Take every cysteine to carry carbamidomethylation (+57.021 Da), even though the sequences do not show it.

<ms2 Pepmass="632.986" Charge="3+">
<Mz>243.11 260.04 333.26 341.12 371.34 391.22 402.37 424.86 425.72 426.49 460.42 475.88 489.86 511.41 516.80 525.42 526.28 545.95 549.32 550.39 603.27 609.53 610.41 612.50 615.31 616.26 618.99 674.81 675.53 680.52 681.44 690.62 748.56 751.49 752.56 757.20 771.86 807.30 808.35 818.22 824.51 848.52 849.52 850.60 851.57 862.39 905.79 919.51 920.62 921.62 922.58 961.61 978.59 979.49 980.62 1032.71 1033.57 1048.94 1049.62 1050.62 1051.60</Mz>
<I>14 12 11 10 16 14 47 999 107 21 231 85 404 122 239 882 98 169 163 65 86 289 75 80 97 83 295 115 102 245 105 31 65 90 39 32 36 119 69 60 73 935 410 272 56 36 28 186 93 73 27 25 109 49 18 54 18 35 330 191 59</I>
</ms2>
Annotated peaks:
y4	549.32
y5	680.52
y6	751.49
y7	848.52
y7 2+	424.86
y8	919.51
y8 2+	460.42
y9 2+	545.95
b6	807.30
b7	978.59
b7 2+	489.86
b8	1049.62
b8 2+	525.42
b10 2+	609.53
b11 2+	674.81
b12 2+	748.56
y4 13C	550.39
y5 13C	681.44
y6 13C	752.56
b6 13C	808.35
y7 13C	849.52
y8 13C	920.62
b7 13C	979.49
b8 13C	1050.62
Best hit: KDWYDVK[+43.0058]APAMFNIR [0.90]
Modifications: carbamylation on K7 | Elemental formula: C87H129N23O23S | Cleavages seen: 7 of 14

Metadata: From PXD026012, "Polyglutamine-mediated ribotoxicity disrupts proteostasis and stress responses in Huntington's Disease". Species listed for the study: Homo sapiens and Mus musculus. Experimental condition: method: CID, ion trap MS/MS peak list (MaxQuant). Cleaved with trypsin. Low-resolution MS/MS; allow 0.5 m/z on fragment masses.